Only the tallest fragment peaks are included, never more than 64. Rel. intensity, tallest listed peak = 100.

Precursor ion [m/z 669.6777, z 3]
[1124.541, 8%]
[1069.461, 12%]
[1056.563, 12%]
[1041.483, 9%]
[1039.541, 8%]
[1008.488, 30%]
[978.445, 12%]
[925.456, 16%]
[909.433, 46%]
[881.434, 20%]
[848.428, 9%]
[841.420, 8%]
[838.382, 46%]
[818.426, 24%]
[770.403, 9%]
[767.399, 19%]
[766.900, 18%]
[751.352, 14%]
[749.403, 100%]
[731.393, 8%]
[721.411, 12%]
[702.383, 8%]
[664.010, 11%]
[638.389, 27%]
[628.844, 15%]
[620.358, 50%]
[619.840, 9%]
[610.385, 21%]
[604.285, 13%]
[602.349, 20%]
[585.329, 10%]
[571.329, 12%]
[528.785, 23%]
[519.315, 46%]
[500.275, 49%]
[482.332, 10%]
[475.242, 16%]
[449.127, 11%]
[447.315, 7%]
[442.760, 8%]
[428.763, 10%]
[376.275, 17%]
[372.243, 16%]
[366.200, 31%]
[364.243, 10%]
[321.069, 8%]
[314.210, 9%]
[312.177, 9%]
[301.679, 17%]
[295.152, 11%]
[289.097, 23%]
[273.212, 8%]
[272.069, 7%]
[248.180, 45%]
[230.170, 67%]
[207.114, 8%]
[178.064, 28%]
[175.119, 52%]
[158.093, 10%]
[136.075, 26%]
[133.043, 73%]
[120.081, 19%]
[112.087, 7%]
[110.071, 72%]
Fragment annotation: 110.07 = H immonium | 230.17 = tag ion | 175.12 = y1 | 500.28 = b6^2+ | 838.38 = y6 | 1008.49 = y8 | 136.08 = Y immonium | 528.79 = b7^2+ | 610.39 = b3-NH3 | 120.08 = F immonium | 767.40 = b11^2+ M+1 | 766.90 = b11^2+ | 475.24 = y3 | 628.84 = b9^2+ | 751.35 = y5 | 604.29 = y4 | 1056.56 = b7 | 664.01 = precursor-NH3^3+ | 295.15 = y2-NH3 | 585.33 = b8^2+ | 158.09 = y1-NH3 | 482.33 = b2-NH3 | 619.84 = b9-H2O^2+ | 314.21 = b3^2+ | 848.43 = b12^2+ | 312.18 = y2 | 702.38 = b10^2+ | 1039.54 = b7-NH3 | 442.76 = b5^2+ | 112.09 = R-NH3 immonium
Peptide: [+229.1629]-RLQQEDGISFEYHR
Confidence in the match: firm, 99%
Chemical formula: C85[13C]4H136N25[15N]O27 | Explained intensity: 45% | Source protein: Carboxypeptidase E (CPE, P16870) | Location: 42-55 | Observed mass: 2006.011 Da | Order not shown by the fragments: R1-Q3, Q4-E5

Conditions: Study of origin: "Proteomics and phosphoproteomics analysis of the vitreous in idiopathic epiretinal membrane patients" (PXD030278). This sample is of Homo sapiens origin. Sample conditions: material: vitreous humor. The proteins had been digested by trypsin. The spectra come from Orbitrap Exploris 480, and fragmentation was by HCD.